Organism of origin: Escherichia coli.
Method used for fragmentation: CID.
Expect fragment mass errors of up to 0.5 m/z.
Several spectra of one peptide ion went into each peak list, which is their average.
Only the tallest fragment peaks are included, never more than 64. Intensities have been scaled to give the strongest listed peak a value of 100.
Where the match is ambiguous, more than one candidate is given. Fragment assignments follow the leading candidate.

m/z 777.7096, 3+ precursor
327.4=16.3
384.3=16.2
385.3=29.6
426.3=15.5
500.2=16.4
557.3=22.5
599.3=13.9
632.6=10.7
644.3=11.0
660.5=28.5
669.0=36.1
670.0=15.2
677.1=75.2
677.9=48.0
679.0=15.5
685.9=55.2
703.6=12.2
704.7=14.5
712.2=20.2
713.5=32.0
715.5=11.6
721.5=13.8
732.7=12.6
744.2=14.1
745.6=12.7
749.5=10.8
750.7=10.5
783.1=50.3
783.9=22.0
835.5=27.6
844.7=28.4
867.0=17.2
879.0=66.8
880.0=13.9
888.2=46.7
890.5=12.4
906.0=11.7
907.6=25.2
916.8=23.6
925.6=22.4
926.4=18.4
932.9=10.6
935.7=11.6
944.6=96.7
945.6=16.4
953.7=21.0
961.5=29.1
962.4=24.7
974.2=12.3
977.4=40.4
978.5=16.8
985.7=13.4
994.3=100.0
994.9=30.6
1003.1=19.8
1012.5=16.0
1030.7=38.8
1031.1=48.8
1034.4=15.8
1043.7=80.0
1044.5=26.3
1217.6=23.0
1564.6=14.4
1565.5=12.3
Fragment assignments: y3 +IPR = 385.3, y4 +D = 500.2, y5 +V = 599.3, y7 2+ +PA = 384.3, y9 +GT = 925.6, y10 +S = 1012.5, y13 2+ +PNM[Oxidation] = 685.9, y14 2+ +A = 721.5, y16 2+ +DM = 844.7, y17 2+ +S = 888.2, y18 2+ +M = 953.7, y19 2+ +V = 1003.1, b3 +VQV = 327.4, b4 +V = 426.3, b5 +M = 557.3, b6 +S = 644.3, b8 +DM = 890.5, b9 +A = 961.5, b12 2+ +PNM[Oxidation] = 660.5, b14 2+ +SG = 732.7, b15 +T = 1564.6, b15 2+ = 783.1, b17 2+ +PA = 867.0, b18 2+ +V = 916.8, b19 2+ +D = 974.2, b20 2+ +I = 1030.7, y7-H2O = 749.5, y16-H2O 2+ = 835.5, y20-H2O 2+ = 1043.7, b18-H2O 2+ or y9-H2O = 907.6, b15 M+1 = 1565.5
Rank 1: VQVVMSDMAPNM[Oxidation]SGTPAVDIPR (confidence 0.75); VQVVMSDM[Oxidation]APNMSGTPAVDIPR (confidence 0.25)
The doubt is over which residue is modified.
Protein match: Ribosomal RNA large subunit methyltransferase E (rlmE, P0C0R7)